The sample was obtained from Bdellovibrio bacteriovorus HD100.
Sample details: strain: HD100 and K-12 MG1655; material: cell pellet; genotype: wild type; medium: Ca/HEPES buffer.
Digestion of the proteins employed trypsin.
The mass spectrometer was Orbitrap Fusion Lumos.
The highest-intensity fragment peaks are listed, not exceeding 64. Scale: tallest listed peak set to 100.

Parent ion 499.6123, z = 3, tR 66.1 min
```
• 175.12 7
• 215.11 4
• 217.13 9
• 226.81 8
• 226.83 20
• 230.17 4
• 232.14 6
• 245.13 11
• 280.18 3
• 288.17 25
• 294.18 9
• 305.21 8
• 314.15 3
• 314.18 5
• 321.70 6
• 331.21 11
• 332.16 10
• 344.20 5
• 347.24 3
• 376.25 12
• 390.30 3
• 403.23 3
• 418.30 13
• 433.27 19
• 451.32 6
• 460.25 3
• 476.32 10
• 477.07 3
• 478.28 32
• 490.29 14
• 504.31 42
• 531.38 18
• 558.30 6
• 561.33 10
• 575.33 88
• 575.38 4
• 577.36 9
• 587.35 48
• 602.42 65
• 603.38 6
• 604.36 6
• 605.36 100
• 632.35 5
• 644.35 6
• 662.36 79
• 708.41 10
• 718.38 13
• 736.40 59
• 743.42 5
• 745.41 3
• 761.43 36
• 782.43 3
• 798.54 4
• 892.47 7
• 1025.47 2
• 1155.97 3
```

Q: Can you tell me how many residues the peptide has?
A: Residue count: 12.

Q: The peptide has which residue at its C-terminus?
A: Arginine, symbol R.

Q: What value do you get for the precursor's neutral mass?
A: By the relation M = (m/z − 1.00728) × 3, M is 1495.815 Da.

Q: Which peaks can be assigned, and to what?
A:
ion	m/z
y1 +R	175.12
y2 +G	232.14
y3 +V	331.21
y4 +F	478.28
y5 +P	575.33
y5²⁺	288.17
y6 +S	662.36
y7 +V	761.43
y8 +M	892.47
b1 +[+304.2071]-A	376.25
b2 +G	433.27
b3 +A	504.31
b4 +T	605.36
b5 +M	736.40
y2-NH3	215.11
y3-NH3	314.18
y5-NH3	558.30
y6-H2O	644.35
y7-H2O	743.42
b4-H2O	587.35
b5-H2O	718.38
a3	476.32
a4	577.36
a5	708.41
internal PF-CO	217.13
internal PF	245.13
internal SPF-H2O	314.15
internal SPF	332.16
internal PFV	344.20
whole tag	305.21

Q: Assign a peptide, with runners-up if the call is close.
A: [+304.2071]-AGATMVSPFVGR - almost certain

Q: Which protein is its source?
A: Probable transaldolase (tal, Q6MRM6), residues 121 to 132.